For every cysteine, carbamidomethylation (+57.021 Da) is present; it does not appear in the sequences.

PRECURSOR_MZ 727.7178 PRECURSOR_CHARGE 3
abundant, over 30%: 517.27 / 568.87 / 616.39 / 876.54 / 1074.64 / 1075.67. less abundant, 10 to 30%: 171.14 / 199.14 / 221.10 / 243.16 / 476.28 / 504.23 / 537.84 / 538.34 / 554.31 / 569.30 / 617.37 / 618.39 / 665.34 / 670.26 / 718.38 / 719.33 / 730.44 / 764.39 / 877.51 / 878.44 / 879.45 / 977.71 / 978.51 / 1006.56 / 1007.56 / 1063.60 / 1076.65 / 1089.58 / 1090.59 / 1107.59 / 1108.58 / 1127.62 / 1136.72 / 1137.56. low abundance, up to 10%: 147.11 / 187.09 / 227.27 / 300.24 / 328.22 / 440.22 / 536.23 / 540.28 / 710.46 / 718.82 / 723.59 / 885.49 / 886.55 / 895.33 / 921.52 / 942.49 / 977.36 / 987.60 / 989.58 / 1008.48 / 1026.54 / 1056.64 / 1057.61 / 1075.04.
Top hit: LGEVHEVNQTPTFIVVNER [confident, 99%]
Modified residues: none
Calculated monoisotopic mass: 2180.1226 Da
Error: +4.1 ppm
Bonds covered: 11 of 18
Source protein: DSBA oxidoreductase (Nmar_0655, A9A3C2)
Protein's organism: Nitrosopumilus maritimus
Observed mass: 2180.132 Da
Assigned peaks:
y4 517.27
y5 616.39
y7 876.54
y8 977.71
y9 1074.64
y9(2+) 537.84
b2 171.14
b3 300.24
b5 536.23
b6 665.34
b7 764.39
b9 1006.56
b10 1107.59
b10(2+) 554.31
b10-18 1089.58
y5+i 617.37
y7+i 877.51
b9+i 1007.56
b10+i 1108.58

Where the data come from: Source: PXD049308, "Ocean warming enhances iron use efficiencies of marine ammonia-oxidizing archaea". This one is from Nitrosopumilus maritimus SCM1. The sample: strain: SCM1; material: whole cells; medium: trace metal clean medium with 1 mM ammonia. Proteolytic enzyme: trypsin. Instrument of acquisition: Orbitrap Fusion. The fragment scans are low resolution (about ±0.5 m/z).